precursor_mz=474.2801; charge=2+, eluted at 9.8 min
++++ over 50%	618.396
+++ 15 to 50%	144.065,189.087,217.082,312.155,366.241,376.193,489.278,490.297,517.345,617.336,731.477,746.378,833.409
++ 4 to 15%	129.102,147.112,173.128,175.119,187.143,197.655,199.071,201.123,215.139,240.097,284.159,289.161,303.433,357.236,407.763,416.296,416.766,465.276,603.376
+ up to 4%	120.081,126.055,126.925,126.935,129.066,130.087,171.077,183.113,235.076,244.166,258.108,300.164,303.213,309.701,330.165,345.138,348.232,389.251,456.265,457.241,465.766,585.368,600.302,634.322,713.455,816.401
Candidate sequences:
1) DTLTTIRK 0.99
Modifications: none | Calculated monoisotopic mass: 946.5447 Da | Matched intensity: 58% | Bond coverage: 7 of 7 | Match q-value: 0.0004 | Observed mass: 946.546 Da | Residues the ladder does not order: none
Labelled peaks:
- y1-H2O, 129.10
- y1-NH3, 130.09
- y1, 147.11
- int. TL-CO, 187.14
- a2, 189.09
- b2-H2O, 199.07
- int. TL, 215.14
- b2, 217.08
- y2, 303.21
- y5 2+, 309.70
- b3-H2O, 312.16
- b3, 330.17
- y6-H2O 2+, 357.24
- y6 2+, 366.24
- y7-H2O 2+, 407.76
- y3, 416.30
- y7 2+, 416.77
- p-H2O 2+, 465.28
- p-NH3 2+, 465.77
- y4, 517.35
- y5, 618.40
- y6-H2O, 713.46
- y6, 731.48

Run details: For digestion, trypsin was used. Note that fragmentation was by HCD.